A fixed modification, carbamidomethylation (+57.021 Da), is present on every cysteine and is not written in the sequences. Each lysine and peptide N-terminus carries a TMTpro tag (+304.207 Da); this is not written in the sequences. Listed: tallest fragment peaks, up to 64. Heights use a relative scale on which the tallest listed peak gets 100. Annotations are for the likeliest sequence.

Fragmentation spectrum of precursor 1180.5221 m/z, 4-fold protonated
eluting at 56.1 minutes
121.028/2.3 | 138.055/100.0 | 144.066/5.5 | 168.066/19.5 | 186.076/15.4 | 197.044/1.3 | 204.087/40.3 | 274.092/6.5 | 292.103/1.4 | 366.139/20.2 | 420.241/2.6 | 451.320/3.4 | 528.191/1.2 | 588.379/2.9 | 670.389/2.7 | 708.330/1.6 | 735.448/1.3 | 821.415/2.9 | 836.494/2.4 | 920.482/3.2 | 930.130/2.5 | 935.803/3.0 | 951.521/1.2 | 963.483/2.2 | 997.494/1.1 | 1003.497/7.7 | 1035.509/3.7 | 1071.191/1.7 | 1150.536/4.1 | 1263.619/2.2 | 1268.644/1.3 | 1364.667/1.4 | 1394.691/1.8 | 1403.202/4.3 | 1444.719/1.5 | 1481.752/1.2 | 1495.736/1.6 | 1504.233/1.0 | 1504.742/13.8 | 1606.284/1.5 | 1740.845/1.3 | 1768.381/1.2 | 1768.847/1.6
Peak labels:
138.055	ox HexNAc fragment
204.087	ox HexNAc
366.139	ox HexHexNAc
168.066	ox HexNAc-2H2O
186.076	ox HexNAc-H2O
1504.742	Y1^2
1003.497	Y1^3
274.092	ox NeuAc-H2O
144.066	ox HexNAc fragment
1403.202	Y0^2
1150.536	b7
1035.509	b6
451.320	y1
920.482	b5
935.803	Y0^3
588.379	y2
821.415	b4
420.241	b1
836.494	y4
1263.619	b8
1071.191	Y2^3
708.330	b3
1606.284	Y2^2
292.103	ox NeuAc
1364.667	b9
735.448	y3
1740.845	b12
951.521	y5
528.191	ox Hex2HexNAc
Best candidate: DQCIVDDITYNVN(HexNAc4Hex5NeuAc1)DTFHK
Posterior probability: 90%
Precursor error: -2.4 ppm
Share of listed intensity explained: 92%
Precursor neutral mass: 4718.059 Da

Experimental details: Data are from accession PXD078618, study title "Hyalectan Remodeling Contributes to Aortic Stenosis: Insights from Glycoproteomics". The sample analysed here came from Homo sapiens. Digestion was done with trypsin. Mass spectrometer: Orbitrap Ascend. Fragmentation method: HCD.